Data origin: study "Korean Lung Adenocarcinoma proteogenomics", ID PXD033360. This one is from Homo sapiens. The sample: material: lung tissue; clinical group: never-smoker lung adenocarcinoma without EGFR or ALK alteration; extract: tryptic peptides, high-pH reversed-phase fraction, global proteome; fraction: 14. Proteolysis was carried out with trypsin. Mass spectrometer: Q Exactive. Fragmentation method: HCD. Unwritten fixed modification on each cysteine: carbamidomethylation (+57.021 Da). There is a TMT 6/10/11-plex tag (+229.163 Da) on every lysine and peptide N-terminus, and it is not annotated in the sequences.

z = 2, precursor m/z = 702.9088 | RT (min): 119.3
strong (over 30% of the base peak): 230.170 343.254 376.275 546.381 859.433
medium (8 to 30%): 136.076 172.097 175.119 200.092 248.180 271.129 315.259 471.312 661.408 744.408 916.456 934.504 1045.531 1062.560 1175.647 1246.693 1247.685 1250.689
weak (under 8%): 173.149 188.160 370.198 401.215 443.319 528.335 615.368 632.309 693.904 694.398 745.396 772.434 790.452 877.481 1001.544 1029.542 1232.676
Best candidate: LQGSEDGLK
Match probability: 0.99
Monoisotopic mass: 1403.8026 Da; Error: +0.3 ppm; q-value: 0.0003; Species: Homo sapiens; Order not fixed by the main ion series: none
Fragment annotation: 230.170 cleaved tag, 315.259 a1, 343.254 b1, 376.275 y1, 443.319 a2, 471.312 b2, 528.335 b3, 546.381 y3, 615.368 b4, 661.408 y4, 693.904 precursor-H2O^2, 694.398 precursor-NH3^2, 744.408 b5, 772.434 y5-H2O, 790.452 y5, 859.433 b6, 877.481 y6, 916.456 b7, 934.504 y7, 1001.544 a8, 1029.542 b8, 1045.531 y8-NH3, 1062.560 y8